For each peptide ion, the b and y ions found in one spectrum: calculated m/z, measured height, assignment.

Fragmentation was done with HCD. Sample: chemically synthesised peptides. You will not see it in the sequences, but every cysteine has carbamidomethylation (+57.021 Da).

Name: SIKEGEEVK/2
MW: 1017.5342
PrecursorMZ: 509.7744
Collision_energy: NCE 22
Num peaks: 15
147.11 14 y1+
201.12 19 b2+
246.18 37 y2+
329.22 4 b3+
375.22 4 y3+
409.72 100 y7++
458.26 10 b4+
466.26 6 y8++
504.27 2 y4+
561.29 21 y5+
644.33 5 b6+
690.33 39 y6+
773.37 23 b7+
818.43 61 y7+
872.44 14 b8+

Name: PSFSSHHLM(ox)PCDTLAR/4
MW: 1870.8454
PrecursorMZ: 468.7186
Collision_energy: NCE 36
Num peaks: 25
175.12 67 y1+
180.12 2 y3++
185.09 27 b2+
246.16 86 y2+
298.48 2 b8+++
322.15 3 b6++
332.16 4 b3+
347.49 15 b9+++
359.24 88 y3+
390.67 74 b7++
416.70 9 y7++
419.19 3 b4+
447.22 61 b8++
460.29 96 y4+
506.22 2 b5+
520.73 62 b9++
569.26 2 b10++
575.31 100 y5+
615.29 13 y10++
643.28 34 b6+
735.35 21 y6+
780.34 26 b7+
832.40 18 y7+
893.43 11 b8+
1040.46 6 b9+

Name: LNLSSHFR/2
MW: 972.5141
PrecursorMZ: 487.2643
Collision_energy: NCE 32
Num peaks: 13
175.12 35 y1+
228.13 74 b2+
273.64 2 y4++
317.16 7 y5++
322.19 14 y2+
341.22 5 b3+
373.70 14 y6++
430.72 20 y7++
459.25 18 y3+
546.28 42 y4+
633.31 100 y5+
746.39 88 y6+
860.44 38 y7+

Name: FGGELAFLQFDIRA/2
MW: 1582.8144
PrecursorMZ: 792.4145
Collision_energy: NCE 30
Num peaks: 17
205.10 11 b2+
246.16 21 y2+
262.12 21 b3+
359.24 71 y3+
391.16 49 b4+
474.27 19 y4+
504.25 11 b5+
575.28 15 b6+
621.34 29 y5+
722.35 7 b7+
749.39 55 y6+
835.43 5 b8+
862.48 75 y7+
1009.55 100 y8+
1080.58 84 y9+
1193.67 35 y10+
1379.73 6 y12+

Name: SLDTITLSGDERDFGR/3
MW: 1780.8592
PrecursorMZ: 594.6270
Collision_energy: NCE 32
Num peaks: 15
175.12 3 y1+
201.12 19 b2+
316.15 9 b3+
325.67 3 y5++
379.21 20 y3+
390.19 22 y6++
417.20 7 b4+
476.22 4 y8++
519.73 12 y9++
576.28 16 y10++
626.80 73 y11++
683.34 30 y12++
733.87 40 y13++
779.38 3 y6+
791.38 100 y14++

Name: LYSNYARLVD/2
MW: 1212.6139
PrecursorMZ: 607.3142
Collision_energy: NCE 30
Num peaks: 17
134.04 3 y1+
233.11 4 y2+
277.15 21 b2+
364.19 4 b3+
425.72 3 y7++
434.72 9 b7++
491.26 3 b8++
502.30 4 y4+
573.34 21 y5+
641.29 1 b5+
736.40 16 y6+
850.44 16 y7+
868.43 7 b7+
937.47 100 y8+
981.52 8 b8+
1080.58 1 b9+
1100.54 14 y9+

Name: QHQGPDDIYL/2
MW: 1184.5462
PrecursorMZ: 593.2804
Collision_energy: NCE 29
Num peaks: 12
132.10 14 y1+
266.12 4 b2+
295.17 65 y2+
389.66 24 b7++
394.18 7 b3+
446.20 8 b8++
451.20 3 b4+
527.73 2 b9++
663.28 2 b6+
778.31 43 b7+
891.40 100 b8+
1054.46 14 b9+

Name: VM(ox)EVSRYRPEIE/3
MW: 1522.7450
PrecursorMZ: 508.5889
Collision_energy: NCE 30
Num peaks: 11
148.06 11 y1+
247.11 6 b2+
261.14 2 y2+
376.15 2 b3+
519.26 1 b8++
525.27 4 y8++
574.81 14 y9++
632.31 13 b10++
639.33 99 y10++
688.85 6 b11++
712.85 100 y11++

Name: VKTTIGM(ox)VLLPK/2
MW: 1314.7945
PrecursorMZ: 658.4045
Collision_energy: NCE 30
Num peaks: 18
147.11 16 y1+
228.17 61 b2+
244.17 100 y2+
329.22 16 b3+
357.25 15 y3+
430.27 4 b4+
470.33 7 y4+
543.35 8 b5+
608.87 37 y11++
716.44 4 y6+
747.41 2 b7+
773.46 38 y7+
846.48 7 b8+
886.54 18 y8+
959.56 10 b9+
987.59 29 y9+
1072.64 31 b10+
1088.64 81 y10+